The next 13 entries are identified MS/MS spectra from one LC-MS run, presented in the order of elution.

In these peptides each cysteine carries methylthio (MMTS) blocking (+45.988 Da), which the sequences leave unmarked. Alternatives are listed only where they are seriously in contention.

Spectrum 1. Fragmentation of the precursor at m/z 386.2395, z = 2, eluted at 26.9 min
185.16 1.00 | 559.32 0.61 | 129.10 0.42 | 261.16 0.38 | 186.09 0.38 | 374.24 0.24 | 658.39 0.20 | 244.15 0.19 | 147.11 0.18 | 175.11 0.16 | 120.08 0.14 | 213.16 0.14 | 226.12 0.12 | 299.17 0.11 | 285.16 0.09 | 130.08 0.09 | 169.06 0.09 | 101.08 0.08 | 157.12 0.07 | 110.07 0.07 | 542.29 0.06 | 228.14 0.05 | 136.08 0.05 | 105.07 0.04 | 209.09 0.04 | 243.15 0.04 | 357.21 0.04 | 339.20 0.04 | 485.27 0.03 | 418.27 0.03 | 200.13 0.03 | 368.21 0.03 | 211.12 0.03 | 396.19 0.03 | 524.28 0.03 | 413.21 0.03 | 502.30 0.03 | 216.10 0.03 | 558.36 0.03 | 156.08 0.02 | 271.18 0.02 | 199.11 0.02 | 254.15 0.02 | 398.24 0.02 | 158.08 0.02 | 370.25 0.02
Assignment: LVGQLNK
Confidence in the match: 99%
Formula: C34H62N10O10
Labelled peaks: 147.11 -> y1, 261.16 -> y2, 374.24 -> y3, 502.30 -> y4, 559.32 -> y5, 658.39 -> y6, 213.16 -> b2, 398.24 -> b4, 130.08 -> y1-NH3, 243.15 -> y2-H2O, 357.21 -> y3-NH3, 485.27 -> y4-NH3, 542.29 -> y5-NH3, 370.25 -> a4, 285.16 -> VGQ internal, 299.17 -> GQL internal, 413.21 -> GQLN internal

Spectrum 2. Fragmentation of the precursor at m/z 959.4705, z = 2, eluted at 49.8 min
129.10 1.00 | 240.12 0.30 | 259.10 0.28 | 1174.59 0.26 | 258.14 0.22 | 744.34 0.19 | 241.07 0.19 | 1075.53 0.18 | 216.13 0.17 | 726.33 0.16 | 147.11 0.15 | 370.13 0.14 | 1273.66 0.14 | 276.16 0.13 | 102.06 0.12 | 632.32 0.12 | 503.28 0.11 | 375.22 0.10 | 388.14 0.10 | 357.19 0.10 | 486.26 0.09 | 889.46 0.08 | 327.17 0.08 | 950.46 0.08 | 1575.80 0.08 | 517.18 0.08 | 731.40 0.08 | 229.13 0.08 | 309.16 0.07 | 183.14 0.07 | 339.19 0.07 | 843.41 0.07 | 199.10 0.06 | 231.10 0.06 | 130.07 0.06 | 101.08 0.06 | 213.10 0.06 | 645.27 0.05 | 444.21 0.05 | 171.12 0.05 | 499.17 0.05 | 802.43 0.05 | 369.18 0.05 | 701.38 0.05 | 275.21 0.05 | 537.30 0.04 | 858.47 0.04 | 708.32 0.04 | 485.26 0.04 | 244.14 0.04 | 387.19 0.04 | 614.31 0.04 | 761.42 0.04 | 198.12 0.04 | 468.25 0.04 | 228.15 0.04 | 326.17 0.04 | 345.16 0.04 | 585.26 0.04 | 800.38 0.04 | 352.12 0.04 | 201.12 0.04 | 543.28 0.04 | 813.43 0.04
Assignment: EEEEKVVDASAVEQVEK
Confidence in the match: 99%
Formula: C80H132N20O34
Labelled peaks: 276.16 -> y2, 375.22 -> y3, 503.28 -> y4, 632.32 -> y5, 731.40 -> y6, 802.43 -> y7, 889.46 -> y8, 1075.53 -> y10, 1174.59 -> y11, 1273.66 -> y12, 701.38 -> y13++, 517.18 -> b4, 645.27 -> b5, 744.34 -> b6, 843.41 -> b7, 129.10 -> y1-H2O, 486.26 -> y4-NH3, 614.31 -> y5-H2O, 499.17 -> b4-H2O, 726.33 -> b6-H2O, 102.06 -> a1, 231.10 -> a2, 950.46 -> parent-H2O++, 369.18 -> EEK-H2O internal, 387.19 -> EEK internal

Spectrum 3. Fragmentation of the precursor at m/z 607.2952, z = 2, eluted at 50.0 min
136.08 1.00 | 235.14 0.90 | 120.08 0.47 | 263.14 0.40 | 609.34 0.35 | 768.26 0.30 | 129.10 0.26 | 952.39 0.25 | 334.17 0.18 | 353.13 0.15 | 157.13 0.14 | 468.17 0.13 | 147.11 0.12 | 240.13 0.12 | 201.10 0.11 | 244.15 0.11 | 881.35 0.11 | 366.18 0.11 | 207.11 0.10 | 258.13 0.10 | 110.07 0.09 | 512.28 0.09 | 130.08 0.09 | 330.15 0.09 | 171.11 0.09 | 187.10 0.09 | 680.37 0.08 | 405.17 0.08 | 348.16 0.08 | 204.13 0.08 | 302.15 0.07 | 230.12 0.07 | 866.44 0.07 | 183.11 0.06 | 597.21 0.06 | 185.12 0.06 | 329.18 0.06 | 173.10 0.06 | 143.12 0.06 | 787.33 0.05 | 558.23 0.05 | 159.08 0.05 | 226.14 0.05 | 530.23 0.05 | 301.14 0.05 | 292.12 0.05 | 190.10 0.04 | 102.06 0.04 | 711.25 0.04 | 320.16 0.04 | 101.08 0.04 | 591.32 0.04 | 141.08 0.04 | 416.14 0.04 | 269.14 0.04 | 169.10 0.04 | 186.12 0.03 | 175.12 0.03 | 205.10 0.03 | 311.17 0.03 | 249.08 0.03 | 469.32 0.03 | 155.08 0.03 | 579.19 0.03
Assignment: [+42.0106]-ASFGEAPPGNPK
Confidence in the match: 90%
Formula: C54H80N14O18
Labelled peaks: 512.28 -> y5, 609.34 -> y6, 680.37 -> y7, 866.44 -> y9, 348.16 -> b3, 405.17 -> b4, 129.10 -> y1-H2O, 330.15 -> b3-H2O, 320.16 -> a3, 102.06 -> imm(E), 120.08 -> imm(F)
Further peaks fit a co-eluting peptide: YVAIGNEDCGK (2+, m/z 607.76): 204.13 -> y2, 263.14 -> b2, 353.13 -> y3, 711.25 -> y6, 768.26 -> y7, 881.35 -> y8, 952.39 -> y9

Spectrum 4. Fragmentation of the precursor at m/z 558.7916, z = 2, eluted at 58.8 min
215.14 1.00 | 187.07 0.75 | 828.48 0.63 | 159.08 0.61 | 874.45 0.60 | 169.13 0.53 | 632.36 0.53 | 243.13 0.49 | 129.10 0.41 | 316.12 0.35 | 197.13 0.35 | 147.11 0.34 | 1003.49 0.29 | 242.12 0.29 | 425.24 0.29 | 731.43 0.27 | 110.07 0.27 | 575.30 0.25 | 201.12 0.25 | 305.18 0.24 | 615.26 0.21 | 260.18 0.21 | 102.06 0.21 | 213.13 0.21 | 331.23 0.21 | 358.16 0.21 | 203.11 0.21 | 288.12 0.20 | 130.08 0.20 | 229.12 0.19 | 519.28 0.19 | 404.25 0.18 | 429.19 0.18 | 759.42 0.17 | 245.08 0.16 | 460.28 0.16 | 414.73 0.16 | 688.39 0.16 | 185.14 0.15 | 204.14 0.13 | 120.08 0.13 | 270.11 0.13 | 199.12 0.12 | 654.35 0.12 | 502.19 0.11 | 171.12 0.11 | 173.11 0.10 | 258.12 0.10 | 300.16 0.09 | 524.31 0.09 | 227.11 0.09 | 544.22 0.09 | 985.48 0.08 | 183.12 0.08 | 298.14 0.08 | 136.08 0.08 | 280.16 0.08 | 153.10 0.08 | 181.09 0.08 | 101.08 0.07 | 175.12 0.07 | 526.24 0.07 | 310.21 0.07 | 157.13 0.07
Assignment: IEDAIDEAIK
Confidence in the match: 99%
Formula: C48H81N11O19
Labelled peaks: 147.11 -> y1, 331.23 -> y3, 460.28 -> y4, 575.30 -> y5, 688.39 -> y6, 759.42 -> y7, 874.45 -> y8, 1003.49 -> y9, 358.16 -> b3, 429.19 -> b4, 129.10 -> y1-H2O, 985.48 -> y9-H2O, 215.14 -> a2, 300.16 -> DAI internal, 102.06 -> imm(E)

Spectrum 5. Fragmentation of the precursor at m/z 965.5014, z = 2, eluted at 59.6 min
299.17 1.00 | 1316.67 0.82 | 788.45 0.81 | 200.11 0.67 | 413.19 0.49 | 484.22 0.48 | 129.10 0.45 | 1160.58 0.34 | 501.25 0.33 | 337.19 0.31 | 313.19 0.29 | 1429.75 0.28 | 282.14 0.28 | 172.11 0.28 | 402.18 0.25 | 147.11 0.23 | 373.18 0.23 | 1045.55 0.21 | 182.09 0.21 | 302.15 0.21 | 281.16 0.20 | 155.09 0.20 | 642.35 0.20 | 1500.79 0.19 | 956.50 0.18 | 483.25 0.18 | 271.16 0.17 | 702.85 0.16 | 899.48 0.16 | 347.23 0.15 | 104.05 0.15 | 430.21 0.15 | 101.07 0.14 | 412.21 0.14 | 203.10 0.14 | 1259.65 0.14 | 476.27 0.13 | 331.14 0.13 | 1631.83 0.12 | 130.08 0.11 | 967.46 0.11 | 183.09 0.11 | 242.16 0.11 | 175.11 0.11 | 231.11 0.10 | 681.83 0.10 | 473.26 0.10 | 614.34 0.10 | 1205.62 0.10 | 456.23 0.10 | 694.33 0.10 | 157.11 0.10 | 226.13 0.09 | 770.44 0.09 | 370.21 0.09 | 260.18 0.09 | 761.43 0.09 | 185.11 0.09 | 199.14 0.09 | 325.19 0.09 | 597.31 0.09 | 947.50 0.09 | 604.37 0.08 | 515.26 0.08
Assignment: QAVMAIGVDEQPSKESLK
Confidence in the match: 99%
Formula: C82H140N22O29S
Labelled peaks: 147.11 -> y1, 347.23 -> y3, 476.27 -> y4, 604.37 -> y5, 788.45 -> y7, 1045.55 -> y9, 1160.58 -> y10, 1259.65 -> y11, 1316.67 -> y12, 1429.75 -> y13, 1500.79 -> y14, 1631.83 -> y15, 200.11 -> b2, 299.17 -> b3, 430.21 -> b4, 501.25 -> b5, 614.34 -> b6, 899.48 -> y8-NH3, 182.09 -> b2-H2O, 281.16 -> b3-H2O, 282.14 -> b3-NH3, 413.19 -> b4-NH3, 484.22 -> b5-NH3, 597.31 -> b6-NH3, 172.11 -> a2, 473.26 -> a5, 956.50 -> parent-H2O++, 302.15 -> AVM internal, 313.19 -> PSK internal, 642.35 -> PSKESL internal, 104.05 -> imm(M)

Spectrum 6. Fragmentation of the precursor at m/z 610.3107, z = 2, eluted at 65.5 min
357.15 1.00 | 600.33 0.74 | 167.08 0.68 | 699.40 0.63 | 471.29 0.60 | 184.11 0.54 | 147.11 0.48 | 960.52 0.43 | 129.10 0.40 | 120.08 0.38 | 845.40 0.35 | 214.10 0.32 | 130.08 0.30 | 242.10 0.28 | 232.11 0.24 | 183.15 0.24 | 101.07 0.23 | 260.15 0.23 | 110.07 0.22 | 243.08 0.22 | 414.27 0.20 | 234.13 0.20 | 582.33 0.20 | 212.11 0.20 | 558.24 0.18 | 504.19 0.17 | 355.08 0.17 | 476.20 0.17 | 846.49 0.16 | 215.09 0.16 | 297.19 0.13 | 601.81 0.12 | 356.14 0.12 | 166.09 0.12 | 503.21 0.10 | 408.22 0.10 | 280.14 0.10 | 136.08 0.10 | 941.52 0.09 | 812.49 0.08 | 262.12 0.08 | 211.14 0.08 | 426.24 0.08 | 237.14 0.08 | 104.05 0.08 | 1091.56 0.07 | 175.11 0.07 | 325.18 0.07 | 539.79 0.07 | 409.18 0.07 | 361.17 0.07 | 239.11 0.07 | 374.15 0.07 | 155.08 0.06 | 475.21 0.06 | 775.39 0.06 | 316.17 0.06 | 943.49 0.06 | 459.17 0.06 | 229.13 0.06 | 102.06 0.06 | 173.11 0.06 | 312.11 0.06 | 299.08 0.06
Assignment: QMNFVEGGPIK
Confidence in the match: 99%
Formula: C54H86N14O16S
Labelled peaks: 147.11 -> y1, 414.27 -> y4, 471.29 -> y5, 600.33 -> y6, 699.40 -> y7, 960.52 -> y9, 1091.56 -> y10, 374.15 -> b3, 130.08 -> y1-NH3, 582.33 -> y6-H2O, 943.49 -> y9-NH3, 242.10 -> b2-H2O, 243.08 -> b2-NH3, 356.14 -> b3-H2O, 503.21 -> b4-H2O, 504.19 -> b4-NH3, 232.11 -> a2, 183.15 -> PI-CO internal, 211.14 -> PI internal, 234.13 -> NF-CO internal, 262.12 -> NF internal, 104.05 -> imm(M), 120.08 -> imm(F)

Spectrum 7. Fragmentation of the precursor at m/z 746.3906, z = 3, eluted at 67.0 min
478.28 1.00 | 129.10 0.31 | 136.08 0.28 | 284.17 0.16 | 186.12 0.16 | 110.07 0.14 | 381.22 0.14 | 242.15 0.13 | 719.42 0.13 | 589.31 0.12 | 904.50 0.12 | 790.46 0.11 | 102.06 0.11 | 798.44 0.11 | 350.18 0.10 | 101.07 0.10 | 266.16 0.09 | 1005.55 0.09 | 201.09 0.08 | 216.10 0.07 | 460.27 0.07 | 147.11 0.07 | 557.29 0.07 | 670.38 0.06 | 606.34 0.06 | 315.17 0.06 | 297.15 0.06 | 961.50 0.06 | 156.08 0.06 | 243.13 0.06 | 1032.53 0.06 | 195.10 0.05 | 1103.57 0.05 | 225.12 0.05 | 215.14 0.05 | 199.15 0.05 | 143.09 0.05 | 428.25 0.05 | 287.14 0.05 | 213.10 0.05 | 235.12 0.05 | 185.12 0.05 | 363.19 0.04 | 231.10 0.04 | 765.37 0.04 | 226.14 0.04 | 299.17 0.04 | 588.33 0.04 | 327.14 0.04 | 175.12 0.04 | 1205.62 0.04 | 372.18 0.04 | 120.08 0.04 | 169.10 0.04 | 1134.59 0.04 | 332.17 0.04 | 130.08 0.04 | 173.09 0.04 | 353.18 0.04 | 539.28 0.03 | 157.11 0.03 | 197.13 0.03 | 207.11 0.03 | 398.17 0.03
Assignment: GKELELQYAAETNALQPPHK
Confidence in the match: 99%
Formula: C99H157N27O32
Labelled peaks: 284.17 -> y2, 381.22 -> y3, 478.28 -> y4, 606.34 -> y5, 719.42 -> y6, 790.46 -> y7, 904.50 -> y8, 1005.55 -> y9, 1134.59 -> y10, 1205.62 -> y11, 315.17 -> b3, 428.25 -> b4, 557.29 -> b5, 670.38 -> b6, 798.44 -> b7, 961.50 -> b8, 1032.53 -> b9, 1103.57 -> b10, 460.27 -> y4-H2O, 589.31 -> y5-NH3, 169.10 -> b2-NH3, 539.28 -> b5-H2O, 231.10 -> ET internal, 235.12 -> PH internal, 242.15 -> LQ internal, 299.17 -> NAL internal, 332.17 -> PPH internal, 110.07 -> imm(H), 136.08 -> imm(Y)

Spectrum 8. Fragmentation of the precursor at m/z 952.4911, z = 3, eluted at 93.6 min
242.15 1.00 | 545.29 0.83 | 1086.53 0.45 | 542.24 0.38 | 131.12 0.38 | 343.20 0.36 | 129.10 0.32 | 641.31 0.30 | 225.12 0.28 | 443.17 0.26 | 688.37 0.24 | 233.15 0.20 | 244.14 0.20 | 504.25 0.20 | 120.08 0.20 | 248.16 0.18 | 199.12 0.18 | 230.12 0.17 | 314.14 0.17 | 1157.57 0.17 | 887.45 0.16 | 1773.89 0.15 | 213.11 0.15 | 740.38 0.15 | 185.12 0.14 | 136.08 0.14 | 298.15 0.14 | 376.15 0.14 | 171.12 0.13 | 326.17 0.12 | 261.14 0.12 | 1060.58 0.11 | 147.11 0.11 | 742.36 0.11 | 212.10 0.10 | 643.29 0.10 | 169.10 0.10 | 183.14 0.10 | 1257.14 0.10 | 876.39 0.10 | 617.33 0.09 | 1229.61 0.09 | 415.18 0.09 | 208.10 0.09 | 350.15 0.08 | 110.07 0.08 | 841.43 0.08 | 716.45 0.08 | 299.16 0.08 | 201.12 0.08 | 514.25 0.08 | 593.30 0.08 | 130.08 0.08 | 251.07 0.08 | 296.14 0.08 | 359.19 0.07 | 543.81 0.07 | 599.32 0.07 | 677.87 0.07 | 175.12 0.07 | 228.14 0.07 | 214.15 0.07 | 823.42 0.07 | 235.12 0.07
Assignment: IQTPTDEVVVPYDKLAPLSEDPAETK
Confidence in the match: 90%
Formula: C127H203N29O45
Labelled peaks: 147.11 -> y1, 248.16 -> y2, 545.29 -> y5, 876.39 -> y8, 1086.53 -> y10, 1157.57 -> y11, 1773.89 -> y16, 887.45 -> y16++, 1257.14 -> y23++, 242.15 -> b2, 343.20 -> b3, 129.10 -> y1-H2O, 359.19 -> y3-H2O, 643.29 -> y6-NH3, 225.12 -> b2-NH3, 326.17 -> b3-NH3, 841.43 -> b15-NH3++, 212.10 -> QT-H2O internal, 230.12 -> QT internal, 314.14 -> PTD internal, 415.18 -> TPTD internal, 443.17 -> PTDE internal, 504.25 -> PYDK internal, 542.24 -> PTDEV internal, 617.33 -> PYDKL internal, 641.31 -> PTDEVV internal, 688.37 -> PYDKLA internal, 136.08 -> imm(Y)

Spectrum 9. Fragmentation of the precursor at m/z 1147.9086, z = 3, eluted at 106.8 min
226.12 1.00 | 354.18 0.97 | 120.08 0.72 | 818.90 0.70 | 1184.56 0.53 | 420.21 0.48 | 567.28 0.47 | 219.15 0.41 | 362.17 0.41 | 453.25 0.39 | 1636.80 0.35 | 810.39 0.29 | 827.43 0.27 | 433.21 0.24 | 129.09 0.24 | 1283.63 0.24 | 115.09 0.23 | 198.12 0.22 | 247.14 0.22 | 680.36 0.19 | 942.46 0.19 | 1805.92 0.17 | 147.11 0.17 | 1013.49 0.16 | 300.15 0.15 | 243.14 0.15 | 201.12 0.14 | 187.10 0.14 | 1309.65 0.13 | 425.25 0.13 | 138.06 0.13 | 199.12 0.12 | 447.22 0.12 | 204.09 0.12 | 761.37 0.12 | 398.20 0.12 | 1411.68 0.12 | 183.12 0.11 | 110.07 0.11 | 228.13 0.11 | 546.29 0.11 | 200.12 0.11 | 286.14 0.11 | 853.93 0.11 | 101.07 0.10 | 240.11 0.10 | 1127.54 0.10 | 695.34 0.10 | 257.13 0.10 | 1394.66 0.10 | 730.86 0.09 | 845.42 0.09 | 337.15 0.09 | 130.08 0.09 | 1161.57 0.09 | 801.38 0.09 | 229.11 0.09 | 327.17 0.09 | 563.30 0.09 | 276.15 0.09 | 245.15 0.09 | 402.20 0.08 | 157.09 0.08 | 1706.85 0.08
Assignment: FVDALNSGPIHASPTAGAVPQQVGNADFLFGSEK
Confidence in the match: 99%
Formula: C154H233N41O49
Labelled peaks: 147.11 -> y1, 276.15 -> y2, 420.21 -> y4, 567.28 -> y5, 680.36 -> y6, 827.43 -> y7, 942.46 -> y8, 1013.49 -> y9, 1127.54 -> y10, 1184.56 -> y11, 1283.63 -> y12, 1411.68 -> y13, 1636.80 -> y15, 818.90 -> y15++, 247.14 -> b2, 362.17 -> b3, 433.21 -> b4, 546.29 -> b5, 1309.65 -> b13, 1706.85 -> b18, 853.93 -> b18++, 1805.92 -> b19, 130.08 -> y1-NH3, 402.20 -> y4-H2O, 1394.66 -> y13-NH3, 761.37 -> y14-H2O++, 810.39 -> y15-NH3++, 695.34 -> b14-NH3++, 845.42 -> b18-NH3++, 219.15 -> a2, 198.12 -> PQ-CO internal, 226.12 -> PQ internal, 228.13 -> LN internal, 257.13 -> QQ internal, 286.14 -> VDA internal, 300.15 -> DAL internal, 354.18 -> PQQ internal, 398.20 -> PTAGA internal, 447.22 -> ADFL internal, 453.25 -> VPQQ internal, 110.07 -> imm(H), 120.08 -> imm(F)

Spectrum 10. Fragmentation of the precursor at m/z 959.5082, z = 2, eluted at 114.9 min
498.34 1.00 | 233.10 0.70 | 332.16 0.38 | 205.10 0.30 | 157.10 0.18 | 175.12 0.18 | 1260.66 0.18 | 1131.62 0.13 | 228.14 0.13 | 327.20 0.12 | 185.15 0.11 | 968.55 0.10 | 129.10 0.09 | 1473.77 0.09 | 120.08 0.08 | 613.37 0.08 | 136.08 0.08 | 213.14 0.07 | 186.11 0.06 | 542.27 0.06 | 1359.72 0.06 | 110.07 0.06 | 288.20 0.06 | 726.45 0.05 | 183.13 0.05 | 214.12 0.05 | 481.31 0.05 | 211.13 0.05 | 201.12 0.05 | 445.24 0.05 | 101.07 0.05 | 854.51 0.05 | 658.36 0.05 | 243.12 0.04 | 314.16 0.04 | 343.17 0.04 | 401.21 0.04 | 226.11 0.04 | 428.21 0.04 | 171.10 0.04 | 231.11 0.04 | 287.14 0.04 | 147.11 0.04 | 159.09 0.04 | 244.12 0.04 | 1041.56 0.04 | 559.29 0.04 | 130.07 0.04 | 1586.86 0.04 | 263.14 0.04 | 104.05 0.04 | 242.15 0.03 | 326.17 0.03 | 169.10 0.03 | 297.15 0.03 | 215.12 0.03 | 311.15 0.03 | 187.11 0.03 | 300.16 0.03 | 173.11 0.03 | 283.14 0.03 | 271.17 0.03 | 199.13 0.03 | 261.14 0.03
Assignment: TMVINVEYNQLDPLLR
Confidence in the match: 99%
Formula: C85H140N22O26S
Labelled peaks: 175.12 -> y1, 498.34 -> y4, 613.37 -> y5, 726.45 -> y6, 854.51 -> y7, 968.55 -> y8, 1131.62 -> y9, 1260.66 -> y10, 1359.72 -> y11, 1473.77 -> y12, 1586.86 -> y13, 233.10 -> b2, 332.16 -> b3, 559.29 -> b5, 658.36 -> b6, 481.31 -> y4-NH3, 542.27 -> b5-NH3, 205.10 -> a2, 228.14 -> IN internal, 242.15 -> QL internal, 327.20 -> VIN internal, 104.05 -> imm(M), 136.08 -> imm(Y)

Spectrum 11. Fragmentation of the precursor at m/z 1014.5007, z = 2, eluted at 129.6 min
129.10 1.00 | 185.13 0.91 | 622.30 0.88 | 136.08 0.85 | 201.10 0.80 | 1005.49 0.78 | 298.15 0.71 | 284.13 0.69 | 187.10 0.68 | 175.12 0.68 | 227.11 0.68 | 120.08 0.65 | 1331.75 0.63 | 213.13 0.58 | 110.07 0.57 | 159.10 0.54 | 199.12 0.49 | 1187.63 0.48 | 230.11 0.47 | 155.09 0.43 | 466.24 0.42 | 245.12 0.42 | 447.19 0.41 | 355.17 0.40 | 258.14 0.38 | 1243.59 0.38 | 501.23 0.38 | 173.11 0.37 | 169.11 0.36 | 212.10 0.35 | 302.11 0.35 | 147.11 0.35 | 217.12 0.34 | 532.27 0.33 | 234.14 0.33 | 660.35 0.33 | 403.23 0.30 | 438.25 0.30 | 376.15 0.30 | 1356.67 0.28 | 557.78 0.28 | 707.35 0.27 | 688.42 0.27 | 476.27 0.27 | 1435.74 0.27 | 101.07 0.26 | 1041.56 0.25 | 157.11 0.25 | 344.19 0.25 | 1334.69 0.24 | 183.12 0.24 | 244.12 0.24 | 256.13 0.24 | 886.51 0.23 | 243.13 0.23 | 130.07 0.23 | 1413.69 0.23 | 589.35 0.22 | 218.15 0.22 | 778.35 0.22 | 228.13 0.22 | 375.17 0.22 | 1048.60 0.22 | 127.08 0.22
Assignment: QTYAETFGEDLLKELDR
Confidence in the match: 90%
Formula: C89H138N22O32
Labelled peaks: 175.12 -> y1, 403.23 -> y3, 532.27 -> y4, 1187.63 -> y10, 1334.69 -> y11, 1435.74 -> y12, 230.11 -> b2, 212.10 -> b2-H2O, 375.17 -> b3-H2O, 376.15 -> b3-NH3, 447.19 -> b4-NH3, 1005.49 -> parent-H2O++, 120.08 -> imm(F), 136.08 -> imm(Y)

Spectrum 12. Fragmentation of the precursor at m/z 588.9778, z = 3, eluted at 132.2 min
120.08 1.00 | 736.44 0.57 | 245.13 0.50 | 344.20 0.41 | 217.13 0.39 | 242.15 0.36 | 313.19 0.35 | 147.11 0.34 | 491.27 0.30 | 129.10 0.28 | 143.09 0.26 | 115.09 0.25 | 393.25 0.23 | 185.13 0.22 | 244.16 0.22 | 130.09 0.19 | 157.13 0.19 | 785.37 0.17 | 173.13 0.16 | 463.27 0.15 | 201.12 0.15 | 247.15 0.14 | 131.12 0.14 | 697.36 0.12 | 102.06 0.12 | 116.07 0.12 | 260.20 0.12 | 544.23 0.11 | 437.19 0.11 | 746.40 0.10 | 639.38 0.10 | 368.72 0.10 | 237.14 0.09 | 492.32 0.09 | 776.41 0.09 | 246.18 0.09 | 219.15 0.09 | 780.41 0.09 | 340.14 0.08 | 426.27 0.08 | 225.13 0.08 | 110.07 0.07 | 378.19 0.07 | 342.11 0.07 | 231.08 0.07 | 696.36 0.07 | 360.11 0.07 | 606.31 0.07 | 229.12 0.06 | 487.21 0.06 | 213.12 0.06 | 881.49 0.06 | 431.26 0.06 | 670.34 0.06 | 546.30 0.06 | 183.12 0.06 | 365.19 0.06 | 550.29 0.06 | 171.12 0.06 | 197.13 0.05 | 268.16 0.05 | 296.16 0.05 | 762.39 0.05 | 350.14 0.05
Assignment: LQALEDDPFPFVFVK
Confidence in the match: 99%
Formula: C86H125N17O23
Labelled peaks: 147.11 -> y1, 246.18 -> y2, 393.25 -> y3, 197.13 -> y3++, 492.32 -> y4, 639.38 -> y5, 736.44 -> y6, 368.72 -> y6++, 762.39 -> y13++, 242.15 -> b2, 313.19 -> b3, 426.27 -> b4, 670.34 -> b6, 785.37 -> b7, 129.10 -> y1-H2O, 130.09 -> y1-NH3, 225.13 -> b2-NH3, 296.16 -> b3-NH3, 344.20 -> PFV internal, 120.08 -> imm(F)

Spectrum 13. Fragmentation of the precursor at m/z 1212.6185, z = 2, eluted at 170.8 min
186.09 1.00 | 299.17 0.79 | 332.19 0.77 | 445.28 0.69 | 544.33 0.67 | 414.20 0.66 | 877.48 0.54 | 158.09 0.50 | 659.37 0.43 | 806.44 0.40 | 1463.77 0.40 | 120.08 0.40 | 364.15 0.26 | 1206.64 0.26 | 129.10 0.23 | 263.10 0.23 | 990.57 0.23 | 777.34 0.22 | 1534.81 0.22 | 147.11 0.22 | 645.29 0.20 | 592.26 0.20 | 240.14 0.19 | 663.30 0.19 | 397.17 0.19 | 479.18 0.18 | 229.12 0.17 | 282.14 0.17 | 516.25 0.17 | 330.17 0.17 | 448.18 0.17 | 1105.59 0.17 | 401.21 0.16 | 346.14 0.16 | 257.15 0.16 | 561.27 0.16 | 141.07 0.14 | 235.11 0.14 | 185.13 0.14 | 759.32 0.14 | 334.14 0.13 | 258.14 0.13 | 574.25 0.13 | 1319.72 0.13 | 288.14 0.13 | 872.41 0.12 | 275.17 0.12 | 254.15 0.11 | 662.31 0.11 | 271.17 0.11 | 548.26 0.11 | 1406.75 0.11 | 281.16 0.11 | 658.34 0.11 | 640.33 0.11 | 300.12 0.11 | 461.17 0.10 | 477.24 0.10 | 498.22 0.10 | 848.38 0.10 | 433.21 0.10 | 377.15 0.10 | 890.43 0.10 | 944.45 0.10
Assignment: NALDFTDLAGSLTDIAFDVLGQK
Confidence in the match: 99%
Formula: C108H170N26O37
Labelled peaks: 147.11 -> y1, 275.17 -> y2, 332.19 -> y3, 445.28 -> y4, 659.37 -> y6, 806.44 -> y7, 877.48 -> y8, 990.57 -> y9, 1105.59 -> y10, 1206.64 -> y11, 1319.72 -> y12, 1406.75 -> y13, 1463.77 -> y14, 1534.81 -> y15, 186.09 -> b2, 299.17 -> b3, 414.20 -> b4, 561.27 -> b5, 662.31 -> b6, 777.34 -> b7, 890.43 -> b8, 258.14 -> y2-NH3, 281.16 -> b3-H2O, 282.14 -> b3-NH3, 397.17 -> b4-NH3, 645.29 -> b6-NH3, 872.41 -> b8-H2O, 944.45 -> b9-NH3, 158.09 -> a2, 271.17 -> a3, 229.12 -> LD internal, 235.11 -> DF-CO internal, 263.10 -> DF internal, 330.17 -> TDL internal, 334.14 -> AFD internal, 346.14 -> DFT-H2O internal, 364.15 -> DFT internal, 433.21 -> AFDV internal, 477.24 -> LDFT internal, 479.18 -> DFTD internal, 120.08 -> imm(F)

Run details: Taxon: Solanum tuberosum. The study compares tuber proteomes of potato cultivars and diploid Solanum hybrid clones that are highly resistant or susceptible to the soft-rot bacterium Dickeya solani. Tubers were wounded and inoculated with bacteria, mock-inoculated with water, or left intact, and sampled 8 hours later for label-free proteomics. The sample: material: tuber tissue. The sample was digested using trypsin. Instrument = Q Exactive.